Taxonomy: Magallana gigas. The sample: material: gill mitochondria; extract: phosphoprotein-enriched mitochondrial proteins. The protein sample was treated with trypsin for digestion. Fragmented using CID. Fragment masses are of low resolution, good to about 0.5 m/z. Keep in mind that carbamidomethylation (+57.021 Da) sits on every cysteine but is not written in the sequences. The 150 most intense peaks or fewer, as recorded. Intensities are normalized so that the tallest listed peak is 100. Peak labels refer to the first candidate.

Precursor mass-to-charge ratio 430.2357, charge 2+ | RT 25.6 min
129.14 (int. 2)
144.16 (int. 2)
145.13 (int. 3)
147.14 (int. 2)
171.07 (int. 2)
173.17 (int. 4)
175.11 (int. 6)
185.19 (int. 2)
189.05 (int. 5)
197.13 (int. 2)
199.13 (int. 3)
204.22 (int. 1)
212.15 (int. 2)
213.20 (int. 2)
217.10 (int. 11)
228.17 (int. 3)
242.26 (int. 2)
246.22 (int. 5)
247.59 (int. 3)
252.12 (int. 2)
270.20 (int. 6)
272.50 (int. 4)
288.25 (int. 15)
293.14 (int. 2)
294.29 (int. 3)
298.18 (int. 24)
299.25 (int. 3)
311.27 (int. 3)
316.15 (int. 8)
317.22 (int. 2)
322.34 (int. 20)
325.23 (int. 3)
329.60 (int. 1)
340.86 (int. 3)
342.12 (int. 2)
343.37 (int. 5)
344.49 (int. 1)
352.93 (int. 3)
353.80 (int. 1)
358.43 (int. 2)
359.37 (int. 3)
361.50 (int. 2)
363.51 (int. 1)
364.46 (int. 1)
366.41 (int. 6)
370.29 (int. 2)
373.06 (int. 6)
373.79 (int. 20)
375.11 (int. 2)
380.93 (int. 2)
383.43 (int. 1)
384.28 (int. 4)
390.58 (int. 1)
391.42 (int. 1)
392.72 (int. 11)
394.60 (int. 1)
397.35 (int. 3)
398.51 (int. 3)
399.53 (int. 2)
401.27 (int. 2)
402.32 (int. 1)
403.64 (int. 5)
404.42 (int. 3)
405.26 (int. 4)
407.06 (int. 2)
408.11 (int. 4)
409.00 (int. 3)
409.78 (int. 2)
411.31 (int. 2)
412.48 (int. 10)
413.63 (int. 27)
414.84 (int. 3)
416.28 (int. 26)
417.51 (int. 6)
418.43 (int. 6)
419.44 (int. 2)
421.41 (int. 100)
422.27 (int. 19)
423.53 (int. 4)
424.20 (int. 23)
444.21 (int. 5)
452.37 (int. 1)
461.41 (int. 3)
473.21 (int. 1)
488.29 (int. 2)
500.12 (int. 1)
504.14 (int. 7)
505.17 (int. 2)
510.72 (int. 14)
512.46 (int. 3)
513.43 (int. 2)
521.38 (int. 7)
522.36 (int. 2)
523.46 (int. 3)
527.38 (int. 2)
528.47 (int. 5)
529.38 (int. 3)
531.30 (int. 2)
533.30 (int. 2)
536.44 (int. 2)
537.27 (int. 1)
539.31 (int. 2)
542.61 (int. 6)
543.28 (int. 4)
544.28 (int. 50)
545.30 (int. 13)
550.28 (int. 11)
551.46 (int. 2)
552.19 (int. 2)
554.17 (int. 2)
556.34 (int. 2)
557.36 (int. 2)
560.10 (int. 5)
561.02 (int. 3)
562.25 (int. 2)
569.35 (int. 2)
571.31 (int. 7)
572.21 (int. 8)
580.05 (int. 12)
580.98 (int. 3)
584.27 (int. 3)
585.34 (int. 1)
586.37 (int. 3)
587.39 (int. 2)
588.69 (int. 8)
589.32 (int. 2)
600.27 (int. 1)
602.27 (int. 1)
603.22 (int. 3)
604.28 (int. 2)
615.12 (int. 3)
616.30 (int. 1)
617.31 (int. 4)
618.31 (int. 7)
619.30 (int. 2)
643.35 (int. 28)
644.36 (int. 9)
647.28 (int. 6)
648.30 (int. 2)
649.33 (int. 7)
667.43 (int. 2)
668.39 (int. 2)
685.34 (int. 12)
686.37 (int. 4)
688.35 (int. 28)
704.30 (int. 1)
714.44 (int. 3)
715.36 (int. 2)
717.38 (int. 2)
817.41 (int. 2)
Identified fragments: 175.11: y_1+, 288.25: y_2+, 416.28: y_3+, 544.28: y_4+, 643.35: y_5+, 322.34: y_5++, 217.10: b_2+, 316.15: b_3+, 444.21: b_4+, 572.21: b_5+, 685.34: b_6+, 270.20: y_2-H2O+, 199.13: b_2-H2O+, 298.18: b_3-H2O+, 667.43: b_6-H2O+, 189.05: a_2+, 421.41: p-H2O++, 545.30: y_4+ M+1, 644.36: y_5+ M+1, 686.37: b_6+ M+1
Assignment: DTVQQLR (confidence 0.99)
PTMs: none
Molecular formula: C35H62N12O13
Explained intensity: 41%
Bond coverage: 5 of 6
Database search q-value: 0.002
Observed mass: 858.457 Da